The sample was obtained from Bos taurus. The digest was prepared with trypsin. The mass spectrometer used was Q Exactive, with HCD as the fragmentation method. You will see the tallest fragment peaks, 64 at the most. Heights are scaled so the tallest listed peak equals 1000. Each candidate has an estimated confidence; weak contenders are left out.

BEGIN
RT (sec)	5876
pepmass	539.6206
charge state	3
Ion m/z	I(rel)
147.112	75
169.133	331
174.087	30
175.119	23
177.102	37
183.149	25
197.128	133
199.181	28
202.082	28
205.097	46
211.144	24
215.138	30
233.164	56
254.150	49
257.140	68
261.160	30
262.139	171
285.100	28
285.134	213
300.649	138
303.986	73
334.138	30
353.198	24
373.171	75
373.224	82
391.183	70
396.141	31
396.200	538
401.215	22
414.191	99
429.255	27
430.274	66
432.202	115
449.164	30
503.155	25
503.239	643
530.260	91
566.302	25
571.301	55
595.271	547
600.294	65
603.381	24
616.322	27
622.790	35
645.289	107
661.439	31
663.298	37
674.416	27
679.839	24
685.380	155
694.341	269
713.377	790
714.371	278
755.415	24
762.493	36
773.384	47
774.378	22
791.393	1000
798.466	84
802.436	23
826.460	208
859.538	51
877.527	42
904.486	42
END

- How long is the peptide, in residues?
  The peptide has 14 residues.

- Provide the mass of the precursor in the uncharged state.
  1615.840 Da, from (m/z − 1.00728) × 3.

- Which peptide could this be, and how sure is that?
  HFFAPLLPVGFEDK
Reliability: 0.99

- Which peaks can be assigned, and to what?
  y1: 147.112
y2: 262.139
y3: 391.183
y5: 595.271
y6: 694.341
y7: 791.393
y7++: 396.200
b2: 285.134
b3: 432.202
b4: 503.239
b5: 600.294
b5++: 300.649
b6: 713.377
b7: 826.460
y3-H2O: 373.171
y7-H2O: 773.384
b3-H2O: 414.191
a2: 257.140
a6: 685.380
a7: 798.466
int PV-CO: 169.133
int GF-CO: 177.102
int PL-CO: 183.149
int PV: 197.128
int GF: 205.097
int PL: 211.144
int PVG: 254.150
int GFE: 334.138
int PVGF: 401.215
int GFED: 449.164
int PVGFE: 530.260
int PVGFED: 645.289

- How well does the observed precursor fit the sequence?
  We calculate m/z 539.6206, so the error is +0.1 ppm.